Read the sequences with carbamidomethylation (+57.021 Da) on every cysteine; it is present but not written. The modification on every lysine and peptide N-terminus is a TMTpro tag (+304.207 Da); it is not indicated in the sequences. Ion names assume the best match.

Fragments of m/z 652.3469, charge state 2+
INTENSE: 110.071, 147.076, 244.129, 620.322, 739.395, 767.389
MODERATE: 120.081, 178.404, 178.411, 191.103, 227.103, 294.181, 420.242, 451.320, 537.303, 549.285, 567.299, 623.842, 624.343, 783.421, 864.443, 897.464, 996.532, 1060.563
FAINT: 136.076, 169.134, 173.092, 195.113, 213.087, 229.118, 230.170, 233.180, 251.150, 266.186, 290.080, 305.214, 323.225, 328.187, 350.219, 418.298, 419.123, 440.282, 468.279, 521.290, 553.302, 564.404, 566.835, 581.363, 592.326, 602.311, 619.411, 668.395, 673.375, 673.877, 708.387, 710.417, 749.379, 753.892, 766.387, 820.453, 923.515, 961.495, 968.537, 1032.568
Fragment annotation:
147.076: y1
244.129: y2
537.303: y5
420.242: b1
549.285: b2
620.322: b3
767.389: b4
864.443: b5
961.495: b6
1060.563: b7
227.103: y2-NH3
602.311: b3-H2O
749.379: b4-H2O
521.290: a2
592.326: a3
739.395: a4
1032.568: a7
195.113: internal-PP
294.181: internal-PPV
120.081: immonium F
305.214: tag ion
Ranked matches:
1. DEAFPPVPQ - 99%
Modifications: only the fixed ones
Formula: C54[13C]7H91N11[15N]2O18
Monoisotopic mass: 1302.6781 Da
Mass error: +0.9 ppm
Explained intensity: 64%
Bonds covered: 8 of 8
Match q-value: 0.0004

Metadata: Origin (species): Homo sapiens. Conditions of this sample: strain: HCT116; material: cell lysate; extract: soluble fraction after 48-58 °C heat gradient; multiplexed treatments: water control, O-acetyl-ADP-ribose, ADP-ribose, nicotinamide, NAD, AMP (1 mM each). enzyme=trypsin. Which instrument and fragmentation? Orbitrap Fusion Lumos and HCD.